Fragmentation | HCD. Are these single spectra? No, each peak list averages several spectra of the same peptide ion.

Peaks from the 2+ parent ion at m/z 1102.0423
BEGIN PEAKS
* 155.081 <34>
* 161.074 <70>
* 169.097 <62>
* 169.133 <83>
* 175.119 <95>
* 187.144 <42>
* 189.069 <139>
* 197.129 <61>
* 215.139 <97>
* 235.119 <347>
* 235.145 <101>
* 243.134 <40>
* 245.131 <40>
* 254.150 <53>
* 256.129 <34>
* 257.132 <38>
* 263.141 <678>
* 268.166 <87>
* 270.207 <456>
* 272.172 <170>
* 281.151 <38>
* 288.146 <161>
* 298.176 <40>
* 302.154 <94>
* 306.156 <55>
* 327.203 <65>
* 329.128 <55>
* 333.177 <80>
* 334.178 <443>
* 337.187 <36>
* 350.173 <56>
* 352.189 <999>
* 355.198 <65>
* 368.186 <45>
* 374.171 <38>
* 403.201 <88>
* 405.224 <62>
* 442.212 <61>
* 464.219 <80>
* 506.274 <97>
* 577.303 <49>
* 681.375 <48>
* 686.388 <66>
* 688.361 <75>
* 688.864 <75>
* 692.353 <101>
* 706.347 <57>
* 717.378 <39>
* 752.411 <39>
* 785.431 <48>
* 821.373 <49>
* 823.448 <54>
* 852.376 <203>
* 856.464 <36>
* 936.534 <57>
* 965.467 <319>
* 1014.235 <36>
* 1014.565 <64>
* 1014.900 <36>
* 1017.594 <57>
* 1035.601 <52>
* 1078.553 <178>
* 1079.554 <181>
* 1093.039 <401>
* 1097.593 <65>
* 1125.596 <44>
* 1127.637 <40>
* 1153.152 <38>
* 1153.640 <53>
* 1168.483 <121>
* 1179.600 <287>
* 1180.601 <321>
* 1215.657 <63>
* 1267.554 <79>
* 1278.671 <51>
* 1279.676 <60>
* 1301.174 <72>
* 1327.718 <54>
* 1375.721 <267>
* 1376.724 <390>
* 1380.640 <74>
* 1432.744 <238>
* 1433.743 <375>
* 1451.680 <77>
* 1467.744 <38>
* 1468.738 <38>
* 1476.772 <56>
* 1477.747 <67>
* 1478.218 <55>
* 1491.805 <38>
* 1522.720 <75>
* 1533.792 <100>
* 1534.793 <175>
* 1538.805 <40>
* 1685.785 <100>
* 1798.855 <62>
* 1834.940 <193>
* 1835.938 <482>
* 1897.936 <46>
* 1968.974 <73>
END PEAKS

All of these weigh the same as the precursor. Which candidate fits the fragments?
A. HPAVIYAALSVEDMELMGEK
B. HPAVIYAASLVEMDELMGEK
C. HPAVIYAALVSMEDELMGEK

C, peptide HPAVIYAALVSMEDELMGEK.

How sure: 99%
Explained peaks: 235.119 b2 | 288.146 b3-H2O | 306.156 b3 | 333.177 y3 | 405.224 b4 | 464.219 y4 | 577.303 y5 | 681.375 b6 | 706.347 y6 | 752.411 b7 | 821.373 y7 | 823.448 b8 | 936.534 b9 | 1017.594 b10-H2O | 1035.601 b10 | 1093.039 precursor-H2O++ | 1168.483 y10 | 1267.554 y11 | 1380.640 y12 | 1451.680 y13 | 1522.720 y14 | 1685.785 y15 | 1798.855 y16 | 1897.936 y17 | 1968.974 y18